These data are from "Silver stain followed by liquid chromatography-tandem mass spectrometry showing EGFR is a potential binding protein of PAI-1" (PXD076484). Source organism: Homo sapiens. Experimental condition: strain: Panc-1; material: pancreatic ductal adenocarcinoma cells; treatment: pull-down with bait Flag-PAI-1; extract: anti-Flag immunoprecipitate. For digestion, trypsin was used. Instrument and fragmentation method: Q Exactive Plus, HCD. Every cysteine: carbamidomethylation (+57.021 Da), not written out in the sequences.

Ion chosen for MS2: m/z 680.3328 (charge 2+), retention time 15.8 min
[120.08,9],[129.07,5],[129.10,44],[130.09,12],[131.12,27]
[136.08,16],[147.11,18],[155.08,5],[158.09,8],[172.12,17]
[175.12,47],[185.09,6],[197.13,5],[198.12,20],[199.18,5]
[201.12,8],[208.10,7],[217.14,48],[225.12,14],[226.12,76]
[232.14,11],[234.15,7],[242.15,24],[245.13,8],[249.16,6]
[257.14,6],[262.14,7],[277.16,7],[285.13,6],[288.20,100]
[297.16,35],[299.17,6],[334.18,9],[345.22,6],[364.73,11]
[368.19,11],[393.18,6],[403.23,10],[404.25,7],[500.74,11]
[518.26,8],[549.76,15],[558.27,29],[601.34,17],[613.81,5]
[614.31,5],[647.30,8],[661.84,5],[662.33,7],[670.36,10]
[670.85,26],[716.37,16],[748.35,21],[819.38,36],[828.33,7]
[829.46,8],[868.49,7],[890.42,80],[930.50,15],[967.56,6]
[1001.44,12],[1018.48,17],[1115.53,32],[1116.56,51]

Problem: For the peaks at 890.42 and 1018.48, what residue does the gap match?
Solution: Gap 128.06: glutamine (Q), residue mass 128.06.

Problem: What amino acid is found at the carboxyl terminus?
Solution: Arginine [R].

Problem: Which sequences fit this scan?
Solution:
1) MLPQAATEDDIR (almost certain)

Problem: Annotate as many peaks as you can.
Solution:
y1-NH3+ 158.09
y1+ 175.12
int PQ-CO 198.12
a2+ 217.14
int PQ 226.12
b2+ 245.13
y2+ 288.20
int PQA 297.16
int PQAA 368.19
y3+ 403.23
y9-H2O++ 500.74
y4+ 518.26
y10-NH3++ 549.76
y10++ 558.27
y5+ 647.30
y6+ 748.35
y7+ 819.38
y8+ 890.42
y9+ 1018.48
y10+ 1115.53
Further peaks fit a co-eluting peptide: LQGETLDQQLGR/2 at m/z 679.36, with y2+ 232.14, b2+ 242.15, b3+ 299.17, y3+ 345.22, y5+ 601.34, y6+ 716.37, y8+ 930.50, y10+ 1116.56